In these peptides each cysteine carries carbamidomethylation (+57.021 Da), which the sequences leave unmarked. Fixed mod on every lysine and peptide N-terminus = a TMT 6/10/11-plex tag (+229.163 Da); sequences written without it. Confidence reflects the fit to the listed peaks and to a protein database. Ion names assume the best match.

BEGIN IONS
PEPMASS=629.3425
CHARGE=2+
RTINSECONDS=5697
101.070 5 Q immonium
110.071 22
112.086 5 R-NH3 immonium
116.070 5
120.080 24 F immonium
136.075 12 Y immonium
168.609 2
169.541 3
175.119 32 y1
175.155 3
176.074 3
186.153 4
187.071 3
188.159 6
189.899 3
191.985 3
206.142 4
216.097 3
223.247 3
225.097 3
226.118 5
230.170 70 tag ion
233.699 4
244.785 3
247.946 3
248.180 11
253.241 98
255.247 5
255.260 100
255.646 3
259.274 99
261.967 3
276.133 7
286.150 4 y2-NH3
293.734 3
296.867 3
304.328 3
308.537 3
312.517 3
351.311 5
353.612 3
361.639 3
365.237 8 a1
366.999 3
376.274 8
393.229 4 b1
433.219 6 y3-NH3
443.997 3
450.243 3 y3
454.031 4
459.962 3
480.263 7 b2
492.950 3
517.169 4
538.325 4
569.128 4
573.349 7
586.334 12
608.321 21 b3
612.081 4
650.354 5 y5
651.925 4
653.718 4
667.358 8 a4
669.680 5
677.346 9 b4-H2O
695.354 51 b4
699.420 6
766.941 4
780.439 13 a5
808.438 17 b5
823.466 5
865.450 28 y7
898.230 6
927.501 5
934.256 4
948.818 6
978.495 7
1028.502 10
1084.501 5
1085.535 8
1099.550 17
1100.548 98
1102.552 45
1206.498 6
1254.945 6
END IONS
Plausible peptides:
- YSQSIFQR [near certain]
Mods: only the fixed ones
Formula: C54[13C]4H89N14[15N]O16
Calculated monoisotopic mass: 1256.6716 Da
Mass error: -0.9 ppm
Intensity explained: 31%
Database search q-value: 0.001
Observed mass: 1256.670 Da

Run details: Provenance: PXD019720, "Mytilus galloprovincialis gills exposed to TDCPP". Sampled organism(s): Mytilus galloprovincialis. Experimental condition: run type: fraction series; material: gills; mixed conditions: control, solvent control (acetone) and TDCPP 10 µg/L at 7 and 28 days; extract: high pH reversed-phase peptide fraction; fraction: fraction 6. The digest was prepared with trypsin. Instrument for these spectra: LTQ Orbitrap Elite.